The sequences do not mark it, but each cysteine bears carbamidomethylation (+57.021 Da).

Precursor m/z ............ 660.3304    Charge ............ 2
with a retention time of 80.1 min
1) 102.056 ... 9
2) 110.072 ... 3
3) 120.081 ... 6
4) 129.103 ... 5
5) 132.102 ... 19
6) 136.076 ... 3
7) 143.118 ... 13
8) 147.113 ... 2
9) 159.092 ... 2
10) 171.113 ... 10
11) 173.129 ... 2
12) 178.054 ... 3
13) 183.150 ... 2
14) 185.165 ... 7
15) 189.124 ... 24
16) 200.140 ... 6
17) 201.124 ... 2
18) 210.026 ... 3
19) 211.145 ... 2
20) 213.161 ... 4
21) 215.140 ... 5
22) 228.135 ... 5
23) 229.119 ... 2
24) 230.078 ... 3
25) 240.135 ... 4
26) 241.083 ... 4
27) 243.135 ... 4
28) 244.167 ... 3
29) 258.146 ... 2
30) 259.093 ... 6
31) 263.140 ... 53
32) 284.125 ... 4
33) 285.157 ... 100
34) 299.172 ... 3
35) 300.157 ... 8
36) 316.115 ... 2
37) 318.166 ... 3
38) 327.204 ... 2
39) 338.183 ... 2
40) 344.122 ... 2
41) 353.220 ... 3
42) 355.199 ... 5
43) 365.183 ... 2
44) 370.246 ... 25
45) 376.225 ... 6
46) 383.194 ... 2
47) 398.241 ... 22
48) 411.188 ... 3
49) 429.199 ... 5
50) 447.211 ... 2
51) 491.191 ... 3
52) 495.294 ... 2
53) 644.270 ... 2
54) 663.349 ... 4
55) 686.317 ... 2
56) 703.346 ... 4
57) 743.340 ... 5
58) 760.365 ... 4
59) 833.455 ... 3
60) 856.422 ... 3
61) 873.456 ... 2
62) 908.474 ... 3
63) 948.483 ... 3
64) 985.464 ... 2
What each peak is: 132.102 is y1, 189.124 is y2, 318.166 is y3, 447.211 is y4, 213.161 is b2, 327.204 is b3, 703.346 is b6, 760.365 is b7, 873.456 is b8, 171.113 is y2-H2O, 300.157 is y3-H2O, 429.199 is y4-H2O, 686.317 is b6-NH3, 743.340 is b7-NH3, 856.422 is b8-NH3, 985.464 is b9-NH3, 185.165 is a2, 316.115 is int(EEG), 344.122 is int(NDN), 491.191 is int(NDNF), 102.056 is imm(E), 120.081 is imm(F)
Putative peptide: VINDNFGIEEGL, 0.99
PTMs: none; Molecular formula: C58H90N14O21; Intensity explained: 28%; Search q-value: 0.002; Measured neutral mass: 1318.646 Da; Termini: one end was not made by the enzyme

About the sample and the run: Proteins were digested with trypsin. Spectra were recorded on Q Exactive using HCD fragmentation.